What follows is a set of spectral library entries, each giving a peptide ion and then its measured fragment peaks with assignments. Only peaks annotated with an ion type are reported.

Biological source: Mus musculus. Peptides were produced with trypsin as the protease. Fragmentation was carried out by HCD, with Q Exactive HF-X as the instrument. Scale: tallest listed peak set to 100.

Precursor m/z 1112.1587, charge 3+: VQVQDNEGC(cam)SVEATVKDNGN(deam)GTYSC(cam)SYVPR
175.118 3 "y1",
200.140 5 "a2",
211.108 19 "b2-NH3",
228.135 100 "b2",
272.172 22 "y2",
327.203 22 "b3",
343.161 5 "internal-VQD",
371.240 4 "y3",
455.261 4 "b4",
570.286 4 "b5",
813.368 4 "b7",
859.876 7 "y15++",
860.375 12 "y15++ iso1",
868.395 6 "y7",
870.394 3 "b8",
909.403 3 "y16++",
959.929 4 "y17++",
960.438 9 "y17++ iso1",
995.460 7 "y18++",
995.956 11 "y18++ iso1",
1031.454 10 "y8",
1051.455 4 "y19-NH3++",
1059.960 5 "y19++",
1060.468 10 "y19++ iso1",
1109.497 3 "y20++",
1153.015 5 "y21++",
1153.516 8 "y21++ iso1",
1189.531 21 "y10",
1253.025 3 "y23-NH3++",
1261.559 11 "y23++",
1262.052 19 "y23++ iso1",
1304.546 4 "y11",
1317.560 4 "y24-NH3++",
1326.059 4 "y24++",
1326.571 7 "y24++ iso1",
1361.587 9 "y12",
1374.569 3 "y25-NH3++",
1383.089 5 "y25++",
1383.579 13 "y25++ iso1",
1440.601 9 "y26++",
1441.090 18 "y26++ iso1",
1475.605 4 "y13",
1476.608 5 "y13 iso1",
1496.112 8 "y27-NH3++",
1504.637 4 "y27++",
1545.649 3 "y28-NH3++",
1554.159 9 "y28++",
1554.658 23 "y28++ iso1"
Reliability: confident, 98%

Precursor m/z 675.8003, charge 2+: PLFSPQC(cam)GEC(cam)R
101.071 3 "Q immonium",
120.081 17 "F immonium",
133.043 2 "C(cam) immonium",
175.119 8 "y1",
183.149 100 "a2",
207.113 3 "internal-FS-CO",
211.144 93 "b2",
226.119 3 "internal-PQ",
233.165 5 "internal-LF-CO",
235.108 7 "internal-FS",
261.160 5 "internal-LF",
335.150 11 "y2",
348.193 3 "internal-LFS",
358.213 24 "b3",
417.249 7 "a4",
427.234 7 "b4-H2O",
445.244 17 "b4",
453.681 29 "y7++",
488.193 3 "y8-H2O++",
497.198 8 "y8++",
521.212 6 "y4",
561.727 3 "y9-H2O++",
570.729 2 "y9++",
666.793 5 "prec-H2O++",
681.245 10 "y5",
809.303 6 "y6",
889.323 3 "y7-NH3",
906.356 80 "y7",
993.389 51 "y8",
1122.438 2 "y9-H2O",
1140.457 62 "y9",
1253.543 12 "y10"
Reliability: confident, 99%

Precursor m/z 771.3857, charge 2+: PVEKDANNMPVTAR
104.053 32 "M immonium",
169.134 67 "a2",
175.119 37 "y1",
197.129 55 "b2",
201.123 13 "internal-VT",
229.118 13 "internal-VE",
240.135 51 "internal-EK-H2O",
246.091 14 "internal-NM",
246.156 13 "y2",
258.145 10 "internal-EK",
326.171 45 "b3",
347.205 16 "y3",
454.270 13 "b4",
543.326 83 "y5",
551.283 12 "b5-H2O",
569.292 26 "b5",
608.809 34 "y11++",
640.326 13 "b6",
664.325 19 "y12-H2O++",
673.330 51 "y12++",
674.368 28 "y6",
722.869 21 "y13++",
762.384 15 "prec-H2O++",
762.881 45 "prec-NH3++",
788.407 26 "y7",
868.414 9 "b8",
902.451 37 "y8",
973.489 63 "y9",
999.448 20 "b9",
1088.515 100 "y10",
1216.608 32 "y11",
1345.655 32 "y12"
Reliability: probable, 90%